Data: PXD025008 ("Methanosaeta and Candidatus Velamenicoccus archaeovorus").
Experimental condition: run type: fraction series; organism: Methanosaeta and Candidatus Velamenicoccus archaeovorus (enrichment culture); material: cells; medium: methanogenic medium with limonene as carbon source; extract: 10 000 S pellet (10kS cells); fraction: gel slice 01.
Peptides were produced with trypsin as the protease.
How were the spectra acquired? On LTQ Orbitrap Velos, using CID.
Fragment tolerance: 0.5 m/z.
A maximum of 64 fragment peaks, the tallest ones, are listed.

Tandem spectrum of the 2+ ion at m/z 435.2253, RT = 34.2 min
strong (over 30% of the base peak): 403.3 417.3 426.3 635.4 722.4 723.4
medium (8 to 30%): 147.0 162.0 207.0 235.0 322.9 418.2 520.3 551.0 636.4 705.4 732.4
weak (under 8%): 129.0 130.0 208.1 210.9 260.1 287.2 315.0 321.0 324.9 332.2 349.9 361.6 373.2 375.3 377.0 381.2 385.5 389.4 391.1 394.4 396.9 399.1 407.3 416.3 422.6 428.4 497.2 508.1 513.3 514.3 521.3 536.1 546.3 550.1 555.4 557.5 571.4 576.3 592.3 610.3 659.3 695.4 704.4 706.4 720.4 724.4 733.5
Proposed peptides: {"FSDM(ox)LLK": 0.99}
Molecular formula: C39H64N8O12S | Calculated mass: 868.4364 Da | Mass error: -0.5 ppm | Backbone bonds with an ion: 6 of 6 | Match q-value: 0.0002 | Measured neutral mass: 868.436 Da
Peak labels: 147.0 is y1; 260.1 is y2; 373.2 is y3; 520.3 is y4; 635.4 is y5; 722.4 is y6; 235.0 is b2; 497.2 is b4; 610.3 is b5; 704.4 is y6-H2O; 332.2 is b3-H2O; 592.3 is b5-H2O; 207.0 is a2; 695.4 is a6; 705.4 is b6-H2O or y6-NH3; 426.3 is p-H2O^2; 521.3 is y4 isotope; 636.4 is y5 isotope